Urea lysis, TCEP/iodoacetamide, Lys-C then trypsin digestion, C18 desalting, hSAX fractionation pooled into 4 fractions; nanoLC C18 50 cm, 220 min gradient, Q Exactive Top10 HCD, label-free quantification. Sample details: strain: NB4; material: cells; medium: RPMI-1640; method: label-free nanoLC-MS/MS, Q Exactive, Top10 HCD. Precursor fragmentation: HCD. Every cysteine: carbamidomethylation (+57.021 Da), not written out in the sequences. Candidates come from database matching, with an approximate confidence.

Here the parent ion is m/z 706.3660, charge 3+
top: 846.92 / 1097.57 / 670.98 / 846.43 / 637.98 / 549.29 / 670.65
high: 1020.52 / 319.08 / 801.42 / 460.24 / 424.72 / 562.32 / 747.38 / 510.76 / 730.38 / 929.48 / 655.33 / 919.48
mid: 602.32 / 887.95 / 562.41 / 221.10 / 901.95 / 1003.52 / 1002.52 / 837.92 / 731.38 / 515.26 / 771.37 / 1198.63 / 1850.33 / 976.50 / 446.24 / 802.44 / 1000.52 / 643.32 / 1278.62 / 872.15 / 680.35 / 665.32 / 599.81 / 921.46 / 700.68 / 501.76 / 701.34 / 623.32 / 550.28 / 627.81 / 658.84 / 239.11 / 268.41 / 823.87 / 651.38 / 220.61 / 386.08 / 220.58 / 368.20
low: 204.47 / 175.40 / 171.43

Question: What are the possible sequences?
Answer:
1) PNRSPAGPAATPAQAQAASTPR [very high, 99%]

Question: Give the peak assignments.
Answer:
b9++	424.72
y4+	460.24
b11-H2O++	501.76
b11++	510.76
y11++	549.29
b12-H2O++	550.28
y12++	599.81
y6+	602.32
b6+	623.32
b14++	658.84
b7+	680.35
precursor-NH3+++	700.68
y7+	730.38
y8+	801.42
b10+	919.48
y9+	929.48
y10+	1000.52
b11-H2O+	1002.52
b11-H2O+ isotope	1003.52
b11+	1020.52
y11+	1097.57
y12+	1198.63

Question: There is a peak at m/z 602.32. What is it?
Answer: The peak at m/z 602.32 is assigned to y6+, which represents the last 6 residues (AASTPR), charge 1+.

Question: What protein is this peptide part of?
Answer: Treacle protein (TCOF1, Q13428), residues 964 to 985.

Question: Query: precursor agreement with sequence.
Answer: The theoretical value, m/z 706.3664, yields a relative error of -0.6 ppm.

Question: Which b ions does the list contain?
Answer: b6, b7, b9, b10, b11 and b14.